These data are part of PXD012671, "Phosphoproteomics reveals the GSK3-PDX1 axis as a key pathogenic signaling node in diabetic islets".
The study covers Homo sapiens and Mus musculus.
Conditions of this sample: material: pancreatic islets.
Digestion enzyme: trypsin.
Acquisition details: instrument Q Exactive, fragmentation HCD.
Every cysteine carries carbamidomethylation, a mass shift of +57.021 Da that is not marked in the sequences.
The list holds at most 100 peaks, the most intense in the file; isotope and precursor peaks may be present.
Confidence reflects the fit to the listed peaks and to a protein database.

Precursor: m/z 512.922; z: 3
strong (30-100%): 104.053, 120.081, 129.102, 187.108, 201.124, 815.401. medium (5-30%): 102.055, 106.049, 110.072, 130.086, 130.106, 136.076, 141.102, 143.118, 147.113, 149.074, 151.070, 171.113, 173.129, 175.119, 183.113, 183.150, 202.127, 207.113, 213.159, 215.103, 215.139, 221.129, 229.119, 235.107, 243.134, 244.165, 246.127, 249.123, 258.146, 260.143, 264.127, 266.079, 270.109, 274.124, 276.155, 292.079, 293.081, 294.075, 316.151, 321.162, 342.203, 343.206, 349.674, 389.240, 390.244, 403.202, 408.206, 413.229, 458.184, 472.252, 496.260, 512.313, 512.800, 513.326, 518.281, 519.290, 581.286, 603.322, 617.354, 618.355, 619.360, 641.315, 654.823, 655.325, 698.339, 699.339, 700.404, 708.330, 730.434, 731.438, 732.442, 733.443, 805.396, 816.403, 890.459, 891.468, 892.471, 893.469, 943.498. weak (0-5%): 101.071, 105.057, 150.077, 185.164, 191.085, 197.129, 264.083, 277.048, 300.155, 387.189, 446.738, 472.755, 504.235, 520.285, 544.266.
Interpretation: DLFSMKPDQSNVR
Confidence: 99%
Other possibilities: nothing close
Elemental formula: C65H105N19O22S | Theoretical neutral mass: 1535.7402 Da | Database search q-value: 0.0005 | Species: Homo sapiens | Order not fixed by the main ion series: D1-L2, S4-M5, P7-D8, Q9-V12
Annotation:
175.119	y1
603.322	y5
815.401	y7
408.206	y7++
943.498	y8
472.252	y8++
581.286	y10++
654.823	y11++
229.119	b2
201.124	a2
101.071	imm(Q)
104.053	imm(M)
120.081	imm(F)
105.057	imm(M) iso1
202.127	a2 iso1
472.755	y8++ iso1
655.325	y11++ iso1
816.403	y7 iso1